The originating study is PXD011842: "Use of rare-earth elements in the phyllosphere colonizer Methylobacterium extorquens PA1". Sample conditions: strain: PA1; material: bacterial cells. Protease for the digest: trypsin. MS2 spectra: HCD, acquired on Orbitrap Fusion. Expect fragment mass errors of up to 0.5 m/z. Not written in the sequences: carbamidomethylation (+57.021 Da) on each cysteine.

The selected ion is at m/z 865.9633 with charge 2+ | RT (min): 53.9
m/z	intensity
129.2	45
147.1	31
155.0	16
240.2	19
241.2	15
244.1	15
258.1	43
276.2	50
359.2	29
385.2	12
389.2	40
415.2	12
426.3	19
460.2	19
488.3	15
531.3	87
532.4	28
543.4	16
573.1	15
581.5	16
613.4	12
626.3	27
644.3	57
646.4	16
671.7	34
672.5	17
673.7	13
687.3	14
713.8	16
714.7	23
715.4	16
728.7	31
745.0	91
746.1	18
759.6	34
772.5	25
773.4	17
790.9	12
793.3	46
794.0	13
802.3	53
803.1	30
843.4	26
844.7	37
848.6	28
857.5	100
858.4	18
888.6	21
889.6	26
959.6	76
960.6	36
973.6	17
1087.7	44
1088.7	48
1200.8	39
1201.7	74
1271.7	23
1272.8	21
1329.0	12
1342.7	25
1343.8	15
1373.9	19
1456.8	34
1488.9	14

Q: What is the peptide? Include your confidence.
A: KDDTALKAEIDAALEK (0.99)

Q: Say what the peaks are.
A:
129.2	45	y1-H2O
147.1	31	y1
155.0	16	?
240.2	19	?
241.2	15	?
244.1	15	b2
258.1	43	?
276.2	50	y2
359.2	29	b3
385.2	12	?
389.2	40	y3
415.2	12	?
426.3	19	?
460.2	19	b4
488.3	15	?
531.3	87	b5 or y5
532.4	28	?
543.4	16	b10++
573.1	15	?
581.5	16	?
613.4	12	?
626.3	27	b6-H2O
644.3	57	b6
646.4	16	y6
671.7	34	?
672.5	17	?
673.7	13	?
687.3	14	y13++
713.8	16	?
714.7	23	?
715.4	16	?
728.7	31	b14++
745.0	91	?
746.1	18	?
759.6	34	y7
772.5	25	b7
773.4	17	?
790.9	12	?
793.3	46	?
794.0	13	?
802.3	53	y15++
803.1	30	?
843.4	26	?
844.7	37	?
848.6	28	?
857.5	100	?
858.4	18	?
888.6	21	y8
889.6	26	?
959.6	76	y9
960.6	36	y9 M+1
973.6	17	?
1087.7	44	y10
1088.7	48	?
1200.8	39	y11
1201.7	74	?
1271.7	23	y12 or b12
1272.8	21	?
1329.0	12	?
1342.7	25	b13
1343.8	15	b13 M+1
1373.9	19	?
1456.8	34	?
1488.9	14	?

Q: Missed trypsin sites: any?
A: No cut occurred after K1 and K7, so the count is 2.

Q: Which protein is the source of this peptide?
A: Methanol oxidation system protein MoxJ (moxJ, A0AAX3WCM5), residues 264 to 279; it is shared, with other genes numbering 2.

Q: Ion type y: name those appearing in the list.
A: y1, y2, y3, y6, y7, y8, y9, y10, y11, y13 and y15.

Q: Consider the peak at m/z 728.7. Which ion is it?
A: You are looking at b14++ at m/z 728.7, which corresponds to the first 14 residues (KDDTALKAEIDAAL), charge 2+.